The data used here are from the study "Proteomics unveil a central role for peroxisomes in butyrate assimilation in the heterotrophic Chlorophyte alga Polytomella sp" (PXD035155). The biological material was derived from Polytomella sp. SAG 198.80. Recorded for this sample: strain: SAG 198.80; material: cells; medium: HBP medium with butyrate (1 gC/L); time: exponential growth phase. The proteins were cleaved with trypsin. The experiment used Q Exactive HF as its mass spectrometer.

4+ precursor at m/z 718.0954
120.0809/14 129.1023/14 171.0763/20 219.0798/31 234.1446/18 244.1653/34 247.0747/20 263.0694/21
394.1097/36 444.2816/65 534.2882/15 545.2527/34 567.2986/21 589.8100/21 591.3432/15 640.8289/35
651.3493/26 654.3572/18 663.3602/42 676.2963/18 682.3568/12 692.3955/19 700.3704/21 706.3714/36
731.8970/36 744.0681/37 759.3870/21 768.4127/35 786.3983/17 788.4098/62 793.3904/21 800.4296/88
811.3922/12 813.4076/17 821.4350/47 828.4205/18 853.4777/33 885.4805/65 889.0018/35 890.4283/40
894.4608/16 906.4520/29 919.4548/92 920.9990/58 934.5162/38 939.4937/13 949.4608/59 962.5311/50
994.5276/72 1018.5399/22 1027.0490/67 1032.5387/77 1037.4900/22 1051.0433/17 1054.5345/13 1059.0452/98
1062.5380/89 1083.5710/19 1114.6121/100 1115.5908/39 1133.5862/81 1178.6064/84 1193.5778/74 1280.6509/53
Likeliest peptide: DMM[+15.9949]DMLEFAGLHGVKPM[+15.9949]IETFPLSK
Est. probability: 55%
Next best: DM[+15.9949]MDMLEFAGLHGVKPM[+15.9949]IETFPLSK, probability 25%; DMMDM[+15.9949]LEFAGLHGVKPM[+15.9949]IETFPLSK, probability 20%
Protein: Enoyl reductase (ER) domain-containing protein (PPAR00522_LOCUS15430, A0A7S0VAU5)
Fragment matches for the leading candidate:
Imm-F	120.0809
y1-18	129.1023
a2	219.0798
y2	234.1446
b2	247.0747
b3	394.1097
y4	444.2816
y10^2	589.8100
y5	591.3432
y18^3	663.3602
y6	692.3955
y19^3	706.3714
y13^2	731.8970
y20^3	744.0681
y14^2	800.4296
y7	821.4350
y16-64^2	853.4777
y16^2	885.4805
y17-64^2	889.0018
y17^2	920.9990
y8	934.5162
y18-64^2	962.5311
y18^2	994.5276
y19-64^2	1027.0490
y19^2	1059.0452
y10-64	1114.6121
y20^2	1115.5908
y10	1178.6064